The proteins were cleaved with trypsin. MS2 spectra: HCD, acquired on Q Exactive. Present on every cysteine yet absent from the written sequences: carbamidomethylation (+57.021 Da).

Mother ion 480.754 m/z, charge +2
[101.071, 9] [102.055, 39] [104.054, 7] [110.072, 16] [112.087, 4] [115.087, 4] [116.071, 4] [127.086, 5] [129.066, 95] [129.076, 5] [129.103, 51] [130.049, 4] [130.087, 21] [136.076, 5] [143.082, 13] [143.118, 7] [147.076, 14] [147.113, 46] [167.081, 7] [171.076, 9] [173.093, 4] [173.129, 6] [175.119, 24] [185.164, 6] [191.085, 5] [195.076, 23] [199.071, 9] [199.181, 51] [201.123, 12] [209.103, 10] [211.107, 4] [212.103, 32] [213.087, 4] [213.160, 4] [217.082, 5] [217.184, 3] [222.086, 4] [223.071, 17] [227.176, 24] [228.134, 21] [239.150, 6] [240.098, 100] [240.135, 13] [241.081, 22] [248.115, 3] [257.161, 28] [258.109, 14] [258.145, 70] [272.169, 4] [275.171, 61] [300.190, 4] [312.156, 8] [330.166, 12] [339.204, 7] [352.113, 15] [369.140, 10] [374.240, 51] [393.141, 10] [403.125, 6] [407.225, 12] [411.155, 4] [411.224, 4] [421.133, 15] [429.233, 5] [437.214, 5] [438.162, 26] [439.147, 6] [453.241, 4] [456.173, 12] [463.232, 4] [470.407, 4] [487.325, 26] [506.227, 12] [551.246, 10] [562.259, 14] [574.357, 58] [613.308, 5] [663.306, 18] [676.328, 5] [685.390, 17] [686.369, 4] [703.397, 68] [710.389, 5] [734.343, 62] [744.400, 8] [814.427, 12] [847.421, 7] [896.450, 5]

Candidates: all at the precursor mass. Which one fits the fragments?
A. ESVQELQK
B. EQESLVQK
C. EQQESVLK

Which one? B, EQESLVQK. b and y ions with a match: 3 for A, 7 for B and 3 for C.

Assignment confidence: high
Matched peaks: 101.071 immonium Q, 102.055 a1, 129.103 y1-H2O, 130.087 y1-NH3, 147.113 y1, 173.129 int. SL-CO, 185.164 int. LV-CO, 199.071 int. ES-H2O, 201.123 int. SL, 213.160 int. LV, 217.082 int. ES, 228.134 int. VQ, 240.098 b2-H2O, 241.081 b2-NH3, 257.161 y2-H2O, 258.109 b2, 258.145 y2-NH3, 275.171 y2, 300.190 int. SLV, 312.156 int. ESL-H2O, 330.166 int. ESL, 369.140 b3-H2O, 374.240 y3, 407.225 y7-H2O^2, 429.233 int. ESLV, 456.173 b4-H2O, 487.325 y4, 574.357 y5, 685.390 y6-H2O, 686.369 y6-NH3, 703.397 y6, 814.427 y7-NH3